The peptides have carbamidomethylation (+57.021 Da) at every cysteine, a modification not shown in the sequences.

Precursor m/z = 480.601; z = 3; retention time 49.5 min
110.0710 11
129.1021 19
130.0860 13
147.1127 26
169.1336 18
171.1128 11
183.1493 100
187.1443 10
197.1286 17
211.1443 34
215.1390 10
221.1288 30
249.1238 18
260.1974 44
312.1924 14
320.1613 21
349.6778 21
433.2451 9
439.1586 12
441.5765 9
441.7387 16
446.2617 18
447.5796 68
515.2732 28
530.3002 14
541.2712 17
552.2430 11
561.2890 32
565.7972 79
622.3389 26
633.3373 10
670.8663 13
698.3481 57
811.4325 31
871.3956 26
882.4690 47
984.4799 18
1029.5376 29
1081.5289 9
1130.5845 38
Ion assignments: 110.0710 -> immonium H, 129.1021 -> y1-H2O, 130.0860 -> y1-NH3, 147.1127 -> y1, 169.1336 -> a2, 183.1493 -> internal-PI-CO, 187.1443 -> internal-IT-CO, 197.1286 -> b2, 211.1443 -> internal-PI, 215.1390 -> internal-IT, 221.1288 -> internal-TF-CO, 249.1238 -> internal-TF, 260.1974 -> y2, 312.1924 -> internal-PIT, 320.1613 -> internal-TFA, 349.6778 -> y6^2, 433.2451 -> internal-ITFA, 439.1586 -> internal-HDGE, 441.7387 -> y8^2, 446.2617 -> y4, 447.5796 -> y12^3, 515.2732 -> y9^2, 530.3002 -> internal-PITFA, 561.2890 -> y5, 565.7972 -> y10^2, 622.3389 -> y11^2, 670.8663 -> y12^2, 698.3481 -> y6, 811.4325 -> y7, 882.4690 -> y8, 1029.5376 -> y9, 1130.5845 -> y10
Match: VPITFAIHDGEIK
Estimated probability: 0.99
Mods: none
Chemical formula: C67H106N16O19
Calculated mass: 1438.7820 Da
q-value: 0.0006
Order not shown by the fragments: G10-E11

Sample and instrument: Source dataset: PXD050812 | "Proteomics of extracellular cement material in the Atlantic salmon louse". Taxon: Lepeophtheirus salmonis. The study characterises major vault protein paralogues in the salmon louse and their expression across tissues. A single gel band at about 100 kDa from cement of adult female lice was analysed by proteomics to identify the protein. Sample conditions: material: cement (egg string material); time: adult female; extract: SDS-PAGE gel band at 100 kDa. Digestion enzyme: trypsin. For these measurements the instrument was Orbitrap Eclipse and fragmentation was done by HCD.